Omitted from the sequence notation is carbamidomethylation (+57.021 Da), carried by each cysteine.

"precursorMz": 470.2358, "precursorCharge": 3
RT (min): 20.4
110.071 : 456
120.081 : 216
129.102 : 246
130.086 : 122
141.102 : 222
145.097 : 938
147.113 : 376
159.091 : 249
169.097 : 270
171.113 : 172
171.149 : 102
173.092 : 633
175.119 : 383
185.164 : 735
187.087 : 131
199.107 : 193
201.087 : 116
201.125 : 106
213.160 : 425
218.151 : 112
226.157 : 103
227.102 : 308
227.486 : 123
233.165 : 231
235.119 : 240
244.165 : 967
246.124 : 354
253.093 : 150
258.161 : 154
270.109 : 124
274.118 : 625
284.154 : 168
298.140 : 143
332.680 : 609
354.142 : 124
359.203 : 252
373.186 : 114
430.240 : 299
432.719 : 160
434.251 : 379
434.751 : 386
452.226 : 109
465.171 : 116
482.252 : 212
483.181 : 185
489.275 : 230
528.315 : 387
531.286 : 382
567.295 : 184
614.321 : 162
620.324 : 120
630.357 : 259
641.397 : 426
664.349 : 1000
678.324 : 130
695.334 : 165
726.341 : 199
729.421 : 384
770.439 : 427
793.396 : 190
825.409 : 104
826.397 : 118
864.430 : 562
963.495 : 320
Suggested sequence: TASWVAEPHAPSR
Assignment confidence: 0.99
Elemental formula: C62H93N19O19 | Error: -2.8 ppm | Matched intensity: 36% | Backbone bonds with an ion: 9 of 12 | Protein: Endothelial protein C receptor (PROCR, Q28105) | Position in protein: 149-161 | Taxon: Bos taurus | Observed mass: 1407.686 Da
Interpreted peaks: imm. H 110.071 | a2+ 145.097 | imm. W 159.091 | b2+ 173.092 | y1+ 175.119 | y5++ 284.154 | y6++ 332.680 | y3+ 359.203 | int(SWV) 373.186 | y4+ 430.240 | y8++ 432.719 | y9++ 482.252 | y5+ 567.295 | y6+ 664.349 | y7+ 793.396 | y8+ 864.430 | y9+ 963.495
Probable second peptide in the scan: APELGGPGLK, charge 2, m/z 469.77; its peaks: y1+ 147.113 | b2+ 169.097 | b3+ 298.140 | y6+ 528.315 | y7+ 641.397 | y8+ 770.439

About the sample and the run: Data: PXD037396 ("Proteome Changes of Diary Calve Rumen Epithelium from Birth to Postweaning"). The biological material was derived from Bos taurus. Experimental condition: strain: Holstein; material: rumen epithelium. Proteins were cut into peptides with trypsin. Instrument: Q Exactive HF, HCD.